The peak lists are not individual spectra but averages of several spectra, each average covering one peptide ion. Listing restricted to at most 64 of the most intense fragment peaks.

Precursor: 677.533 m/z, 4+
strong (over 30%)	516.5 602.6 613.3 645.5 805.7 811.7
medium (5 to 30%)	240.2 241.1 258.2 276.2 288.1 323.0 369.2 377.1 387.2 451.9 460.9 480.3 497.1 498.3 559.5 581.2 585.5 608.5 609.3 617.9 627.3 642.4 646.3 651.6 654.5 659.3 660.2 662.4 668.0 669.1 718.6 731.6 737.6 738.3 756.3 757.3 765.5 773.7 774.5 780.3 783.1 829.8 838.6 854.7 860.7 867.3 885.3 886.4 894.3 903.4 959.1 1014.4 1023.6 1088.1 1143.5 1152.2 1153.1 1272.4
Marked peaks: y2 +EK (276.2), y5 +EKE (662.4), y7(2+) +EE (460.9), y10(2+) +EEE (654.5), y11(2+) +K (718.6), y12(2+) +E (783.1), y14(3+) +EE (608.5), y15(3+) +E (651.6), y17(3+) +EE (737.6), y18(3+) +K (780.3), b2 +Q[Gln->pyro-Glu]E (241.1), b4 +EK (498.3), b5 +E (627.3), b6 +E (756.3), b7 +E (885.3), b8 +E (1014.4), b9 +E (1143.5), b10 +E (1272.4), b12(2+) +KE (765.5), b13(2+) +E (829.8), b14(2+) +E (894.3), b15(2+) +E (959.1), b16(2+) +E (1023.6), b17(2+) +E (1088.1), b18(2+) +K (1152.2), b19(3+) +E (811.7), b4-H2O (480.3), b5-H2O (609.3), b6-H2O (738.3), b7-H2O (867.3), b6 iso1 (757.3), b7 iso1 (886.4)
Possible identities:
1. Q[Gln->pyro-Glu]EEKEEEEEEKEEEEEEKEEK, probability 99%
Calculated mass: 2706.1039 Da
Share of listed intensity explained: 46%

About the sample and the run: Taxon: Rattus norvegicus. Fragment ions were generated by CID. Fragment masses are of low resolution, good to about 0.5 m/z.